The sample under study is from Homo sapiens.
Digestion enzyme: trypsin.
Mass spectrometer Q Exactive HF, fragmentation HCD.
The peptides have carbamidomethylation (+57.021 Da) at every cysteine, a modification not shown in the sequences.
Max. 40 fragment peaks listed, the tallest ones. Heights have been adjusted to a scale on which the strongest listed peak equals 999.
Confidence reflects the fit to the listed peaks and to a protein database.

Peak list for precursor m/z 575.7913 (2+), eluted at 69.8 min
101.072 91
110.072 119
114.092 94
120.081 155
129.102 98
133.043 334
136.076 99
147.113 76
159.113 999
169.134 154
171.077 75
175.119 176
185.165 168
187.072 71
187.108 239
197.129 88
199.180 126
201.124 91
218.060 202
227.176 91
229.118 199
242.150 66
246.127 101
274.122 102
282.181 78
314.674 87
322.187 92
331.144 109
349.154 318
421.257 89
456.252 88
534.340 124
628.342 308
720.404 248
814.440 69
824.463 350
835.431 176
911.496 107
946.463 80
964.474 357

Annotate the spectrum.
  175.119 y(1) +R
  322.187 y(2) +F
  421.257 y(3) +V
  534.340 y(4) +L
  720.404 y(6) +GE
  835.431 y(7) +D
  964.474 y(8) +E
  187.108 b(2) +SV
  946.463 y(8)-H2O
  159.113 a(2)
  187.072 int(GE)
  201.124 int(VE-CO)
  229.118 int(VE)
  120.081 Imm-F

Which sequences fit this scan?
1. SVEDGELVFR [very high, 99%]

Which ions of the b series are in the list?
b2.

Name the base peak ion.
For m/z 159.113, the assignment is a(2): the first 2 residues (SV), charge 1+, minus CO.

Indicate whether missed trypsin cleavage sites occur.
Count: 0.

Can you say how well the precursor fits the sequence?
Compared with the calculated m/z (575.7906), the error amounts to +1.3 ppm.